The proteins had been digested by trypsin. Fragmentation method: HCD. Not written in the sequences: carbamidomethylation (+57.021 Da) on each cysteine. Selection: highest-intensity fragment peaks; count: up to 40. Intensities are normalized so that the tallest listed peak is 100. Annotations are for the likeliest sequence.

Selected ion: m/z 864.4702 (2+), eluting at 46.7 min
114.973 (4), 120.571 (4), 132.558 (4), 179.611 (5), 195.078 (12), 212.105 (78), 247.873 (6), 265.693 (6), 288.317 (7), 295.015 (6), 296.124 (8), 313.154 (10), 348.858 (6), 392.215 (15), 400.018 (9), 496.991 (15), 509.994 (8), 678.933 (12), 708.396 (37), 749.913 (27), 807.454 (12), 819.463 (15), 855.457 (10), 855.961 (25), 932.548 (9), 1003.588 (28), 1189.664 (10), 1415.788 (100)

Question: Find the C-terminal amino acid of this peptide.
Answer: K (lysine).

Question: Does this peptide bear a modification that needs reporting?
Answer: No, there is none to report.

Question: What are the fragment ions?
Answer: [(195.078, "b2-NH3"), (212.105, "b2"), (296.124, "b3-NH3"), (313.154, "b3"), (392.215, "y4"), (708.396, "y14(2+)"), (749.913, "y15-H2O(2+)"), (807.454, "y16(2+)"), (819.463, "y8"), (855.457, "precursor-H2O(2+)"), (855.961, "precursor-NH3(2+)"), (932.548, "y9"), (1003.588, "y10"), (1415.788, "y14")]

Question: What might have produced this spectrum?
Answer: NPTPESVAIGELKGTSK (near certain, 99%)

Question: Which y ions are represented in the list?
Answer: y4, y8, y9, y10, y14 and y16.

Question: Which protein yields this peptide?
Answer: Rho GTPase-activating protein 19 (ARHGAP19, Q14CB8), residues 444 to 460.

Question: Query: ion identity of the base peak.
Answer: The peak at m/z 1415.788 comes from y14, that is, the last 14 residues (PESVAIGELKGTSK), charge 1+.

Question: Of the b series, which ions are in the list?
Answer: b2 and b3.